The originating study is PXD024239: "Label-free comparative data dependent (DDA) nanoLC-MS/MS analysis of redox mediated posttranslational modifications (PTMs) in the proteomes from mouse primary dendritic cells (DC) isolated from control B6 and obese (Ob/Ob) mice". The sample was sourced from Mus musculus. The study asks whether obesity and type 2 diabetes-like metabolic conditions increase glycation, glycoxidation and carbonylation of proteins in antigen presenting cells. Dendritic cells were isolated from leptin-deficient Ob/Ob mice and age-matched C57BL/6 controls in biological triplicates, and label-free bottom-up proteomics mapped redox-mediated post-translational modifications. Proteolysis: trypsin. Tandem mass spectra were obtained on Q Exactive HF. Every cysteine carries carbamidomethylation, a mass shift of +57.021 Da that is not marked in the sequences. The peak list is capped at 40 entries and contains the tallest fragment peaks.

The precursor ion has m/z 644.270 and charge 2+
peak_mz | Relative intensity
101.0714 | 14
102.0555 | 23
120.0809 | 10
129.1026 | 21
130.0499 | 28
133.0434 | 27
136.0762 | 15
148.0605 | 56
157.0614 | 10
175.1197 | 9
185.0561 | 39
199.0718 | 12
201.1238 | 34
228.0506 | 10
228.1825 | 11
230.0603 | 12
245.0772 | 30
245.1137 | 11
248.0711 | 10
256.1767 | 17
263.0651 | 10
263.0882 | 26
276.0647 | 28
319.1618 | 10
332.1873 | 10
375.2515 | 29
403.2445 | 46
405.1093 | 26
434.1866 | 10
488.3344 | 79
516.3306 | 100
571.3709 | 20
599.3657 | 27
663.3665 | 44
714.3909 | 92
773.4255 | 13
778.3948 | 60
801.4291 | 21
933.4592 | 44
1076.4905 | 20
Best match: RVFIM[Oxidation]DSCDE
How sure: 99%
Mods: oxidation on M5; Monoisotopic mass: 1286.5271 Da; Matched intensity: 75%; Backbone bonds with an ion: 7 of 9; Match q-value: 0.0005; Neutral mass: 1286.525 Da; Cleavage: one end was not made by the enzyme
Peak annotations: imm(E) = 102.0555; imm(F) = 120.0809; y1-H2O+ = 130.0499; imm(C(cam)) = 133.0434; y1+ = 148.0605; a2+ = 228.1825; int SC-H2O = 230.0603; y2-H2O+ = 245.0772; int SC = 248.0711; b2+ = 256.1767; y2+ = 263.0882; int CD = 276.0647; b5++ = 332.1873; a3+ = 375.2515; b3+ = 403.2445; y3-H2O+ = 405.1093; a4+ = 488.3344; b4+ = 516.3306; b5-CH4SO+ = 599.3657; b5+ = 663.3665; b6-CH4SO+ = 714.3909; b6+ = 778.3948; b7-CH4SO+ = 801.4291; b9-CH4SO+ = 1076.4905